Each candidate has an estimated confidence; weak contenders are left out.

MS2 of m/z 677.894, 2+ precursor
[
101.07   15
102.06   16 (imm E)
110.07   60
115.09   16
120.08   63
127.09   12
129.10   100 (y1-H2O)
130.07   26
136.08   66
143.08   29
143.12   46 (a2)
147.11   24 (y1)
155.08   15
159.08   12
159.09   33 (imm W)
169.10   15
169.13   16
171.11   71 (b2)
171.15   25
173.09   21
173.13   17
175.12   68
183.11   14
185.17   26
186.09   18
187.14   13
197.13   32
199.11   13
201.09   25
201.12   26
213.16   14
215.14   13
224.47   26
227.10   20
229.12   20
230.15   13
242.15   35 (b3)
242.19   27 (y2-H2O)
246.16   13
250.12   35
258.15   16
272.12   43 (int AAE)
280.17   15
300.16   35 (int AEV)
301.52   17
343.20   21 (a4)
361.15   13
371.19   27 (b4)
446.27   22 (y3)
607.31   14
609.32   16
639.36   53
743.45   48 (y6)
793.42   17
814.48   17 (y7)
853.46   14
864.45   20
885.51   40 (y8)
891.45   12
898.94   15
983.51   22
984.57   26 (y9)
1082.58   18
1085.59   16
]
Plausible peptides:
1) VAAEVAAPTVWLK (very strong)
Mods: none | Calculated monoisotopic mass: 1353.7656 Da | Share of listed intensity explained: 37% | Backbone bonds with an ion: 8 of 12 | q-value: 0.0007 | Protein: GNAT family N-acetyltransferase (OGH68_24725, A0ABY6IBI6) | Neutral mass: 1353.773 Da | Order not shown by the fragments: V1-A2, P8-V10, W11-L12

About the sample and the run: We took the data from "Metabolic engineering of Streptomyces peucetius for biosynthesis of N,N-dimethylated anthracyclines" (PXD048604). Taxon: Streptomyces peucetius subsp. caesius. The proteins had been digested by trypsin. Mass spectrometer Q Exactive HF, fragmentation HCD.